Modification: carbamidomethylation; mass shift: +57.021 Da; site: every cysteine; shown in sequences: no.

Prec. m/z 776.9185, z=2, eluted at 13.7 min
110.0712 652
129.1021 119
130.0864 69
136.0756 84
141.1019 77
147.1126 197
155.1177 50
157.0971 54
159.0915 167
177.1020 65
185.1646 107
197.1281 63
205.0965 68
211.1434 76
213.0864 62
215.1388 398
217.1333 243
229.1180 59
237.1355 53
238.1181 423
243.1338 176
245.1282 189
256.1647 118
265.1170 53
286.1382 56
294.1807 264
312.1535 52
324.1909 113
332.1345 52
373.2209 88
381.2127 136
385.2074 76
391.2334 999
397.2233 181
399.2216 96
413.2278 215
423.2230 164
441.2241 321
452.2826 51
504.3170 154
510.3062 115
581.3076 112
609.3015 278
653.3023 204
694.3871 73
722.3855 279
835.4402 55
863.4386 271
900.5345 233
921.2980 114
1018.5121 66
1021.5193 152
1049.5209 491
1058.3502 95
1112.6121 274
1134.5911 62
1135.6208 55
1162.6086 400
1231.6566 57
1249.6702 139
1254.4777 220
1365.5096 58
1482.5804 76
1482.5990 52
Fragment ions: 147.1126 = y1 +K; 294.1807 = y2 +F; 391.2334 = y3 +P; 504.3170 = y4 +I; 900.5345 = y7 +PLW; 1112.6121 = y9 +PD; 1249.6702 = y10 +H; 205.0965 = b2 +GF; 441.2241 = b4 +VH; 653.3023 = b6 +PD; 863.4386 = b8 +PL; 1049.5209 = b9 +W; 1162.6086 = b10 +I; 129.1021 = y1-18; 130.0864 = y1-17; 373.2209 = y3-18; 1231.6566 = y10-18; 423.2230 = b8-18^2+; 177.1020 = a2; 413.2278 = a4; 835.4402 = a8; 1021.5193 = a9; 211.1434 = int PL; 213.0864 = int PD; 217.1333 = int PF-28; 237.1355 = int VH; 245.1282 = int PF; 397.2233 = int PLW; 510.3062 = int PLWI; 609.3015 = int PDPLW; 722.3855 = int PDPLWI; 110.0712 = imm H; 159.0915 = imm W
Putative peptide: GFVHPDPLWIPFK (99%)
Elemental formula: C79H109N17O16; Bond coverage: 9 of 12; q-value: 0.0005; Observed mass: 1551.822 Da; Residues the ladder does not order: G1-F2, P5-D6, P7-L8

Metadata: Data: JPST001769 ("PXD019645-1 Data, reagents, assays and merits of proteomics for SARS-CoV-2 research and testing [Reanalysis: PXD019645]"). Protein cleavage by trypsin. Data were collected on Orbitrap Fusion Lumos.